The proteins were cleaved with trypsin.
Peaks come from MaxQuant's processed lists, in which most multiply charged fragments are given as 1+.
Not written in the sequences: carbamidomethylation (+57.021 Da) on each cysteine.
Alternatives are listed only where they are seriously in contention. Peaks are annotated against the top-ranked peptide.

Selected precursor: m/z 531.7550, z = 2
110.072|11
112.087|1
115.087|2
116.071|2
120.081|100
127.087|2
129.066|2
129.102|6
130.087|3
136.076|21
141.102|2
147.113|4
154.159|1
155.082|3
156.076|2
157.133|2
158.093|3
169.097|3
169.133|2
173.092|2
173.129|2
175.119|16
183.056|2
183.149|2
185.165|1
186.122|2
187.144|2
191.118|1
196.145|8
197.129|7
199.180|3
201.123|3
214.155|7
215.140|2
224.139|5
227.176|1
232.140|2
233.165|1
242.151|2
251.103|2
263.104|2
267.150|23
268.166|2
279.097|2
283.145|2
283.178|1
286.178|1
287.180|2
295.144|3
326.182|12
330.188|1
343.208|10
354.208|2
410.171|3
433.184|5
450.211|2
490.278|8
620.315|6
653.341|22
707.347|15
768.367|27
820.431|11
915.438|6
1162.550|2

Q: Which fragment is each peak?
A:
m/z 175.119: y(1) +R
m/z 343.208: y(3) +PA
m/z 490.278: y(4) +F
m/z 653.341: y(5) +Y
m/z 768.367: y(6) +D
m/z 915.438: y(7) +F
m/z 295.144: b(2) +FF
m/z 410.171: b(3) +D
m/z 158.093: y(1)-NH3
m/z 326.182: y(3)-NH3
m/z 267.150: a(2)
m/z 141.102: int. PA-CO
m/z 169.097: int. PA
m/z 251.103: int. DY-CO
m/z 263.104: int. FD
m/z 279.097: int. DY
m/z 112.087: R-NH3 immonium
m/z 120.081: F immonium
m/z 136.076: Y immonium

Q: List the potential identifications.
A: FFDYFPAR
Estimated confidence: 99%

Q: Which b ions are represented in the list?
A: b2 and b3.

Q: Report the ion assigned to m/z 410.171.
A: The annotation at m/z 410.171 is b(3), which stands for the first 3 residues (FFD), charge 1+.

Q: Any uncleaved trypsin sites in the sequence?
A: None were missed.

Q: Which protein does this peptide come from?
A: SET and MYND domain-containing protein 4 isoform X1 (LOC118262010, A0A9R0CTM2, Spodoptera frugiperda), residues 429 to 436; it is shared, with other genes numbering 1.